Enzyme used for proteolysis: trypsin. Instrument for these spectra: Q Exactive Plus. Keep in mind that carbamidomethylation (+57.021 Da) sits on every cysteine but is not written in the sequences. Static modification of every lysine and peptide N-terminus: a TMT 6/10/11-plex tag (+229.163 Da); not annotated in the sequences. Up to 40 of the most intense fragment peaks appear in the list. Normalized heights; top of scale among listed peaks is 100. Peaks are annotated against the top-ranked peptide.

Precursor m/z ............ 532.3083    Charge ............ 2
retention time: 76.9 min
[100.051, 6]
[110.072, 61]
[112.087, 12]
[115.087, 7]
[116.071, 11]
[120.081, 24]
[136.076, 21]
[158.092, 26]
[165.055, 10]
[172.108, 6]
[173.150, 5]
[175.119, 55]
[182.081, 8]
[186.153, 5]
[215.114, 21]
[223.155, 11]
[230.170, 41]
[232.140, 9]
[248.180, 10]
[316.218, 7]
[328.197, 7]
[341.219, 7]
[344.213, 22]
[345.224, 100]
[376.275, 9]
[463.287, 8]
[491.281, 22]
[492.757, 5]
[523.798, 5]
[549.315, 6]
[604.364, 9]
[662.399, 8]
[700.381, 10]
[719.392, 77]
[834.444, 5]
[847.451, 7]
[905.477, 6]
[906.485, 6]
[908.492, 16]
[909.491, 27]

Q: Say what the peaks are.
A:
* 345.22 = y3
* 719.39 = b4
* 175.12 = y1
* 230.17 = whole tag
* 158.09 = y1-NH3
* 120.08 = immonium F
* 491.28 = b2
* 344.21 = b1
* 215.11 = y2-NH3
* 112.09 = immonium R-NH3
* 604.36 = b3
* 232.14 = y2
* 463.29 = a2
* 328.20 = y3-NH3
* 316.22 = a1
* 523.80 = precursor-NH3 2+

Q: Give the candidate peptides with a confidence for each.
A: {"NFLDIGR": "confident"}

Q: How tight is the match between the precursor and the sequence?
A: Using the theoretical m/z of 532.3085, one obtains an error of -0.4 ppm.

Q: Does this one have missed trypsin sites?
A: Missed cleavages: none.